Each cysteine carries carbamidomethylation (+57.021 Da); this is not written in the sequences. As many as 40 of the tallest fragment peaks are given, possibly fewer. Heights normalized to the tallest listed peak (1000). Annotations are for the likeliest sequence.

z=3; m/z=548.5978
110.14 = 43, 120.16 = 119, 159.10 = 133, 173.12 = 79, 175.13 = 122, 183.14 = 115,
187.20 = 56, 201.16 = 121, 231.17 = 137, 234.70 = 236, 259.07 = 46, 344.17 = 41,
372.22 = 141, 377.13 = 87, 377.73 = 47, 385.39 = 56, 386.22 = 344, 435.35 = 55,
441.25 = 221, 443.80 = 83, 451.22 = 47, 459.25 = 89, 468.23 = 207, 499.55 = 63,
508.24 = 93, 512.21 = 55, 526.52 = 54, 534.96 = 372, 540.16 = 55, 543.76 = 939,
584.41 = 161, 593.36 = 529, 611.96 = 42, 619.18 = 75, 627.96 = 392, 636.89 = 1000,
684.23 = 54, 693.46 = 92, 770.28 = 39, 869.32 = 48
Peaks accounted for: 175.13 [y1 +R], 468.23 [y3 +HR], 234.70 [y3^2], 386.22 [y6^2 +TSD], 443.80 [y7^2 +D], 508.24 [y8^2 +E], 543.76 [y9^2 +A], 593.36 [y10^2 +V], 636.89 [y11^2 +S], 693.46 [y12^2 +L], 259.07 [b2 +[Gln->pyro-Glu]-QF], 372.22 [b3 +L], 459.25 [b4 +S], 451.22 [y3-17], 869.32 [y7-17], 534.96 [y9-18^2], 584.41 [y10-18^2], 627.96 [y11-18^2], 441.25 [b4-18], 540.16 [b5-18], 231.17 [a2], 344.17 [a3], 110.14 [Imm-H], 120.16 [Imm-F]
Putative IDs:
1. [Gln->pyro-Glu]-QFLSVAEDTSDHRR 0.99
Modified residues: cyclisation to pyroglutamate on the N-terminus | Formula: C69H106N22O25 | Mass error: +1.0 ppm | Share of listed intensity explained: 83%

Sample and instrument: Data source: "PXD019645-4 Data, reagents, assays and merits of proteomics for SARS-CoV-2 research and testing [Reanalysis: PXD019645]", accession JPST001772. Spectral libraries for DIA and PRM assays of viral proteins were also generated. Proteins were cut into peptides with trypsin. These spectra were measured on Orbitrap Fusion Lumos. Fragment tolerance: 0.5 m/z.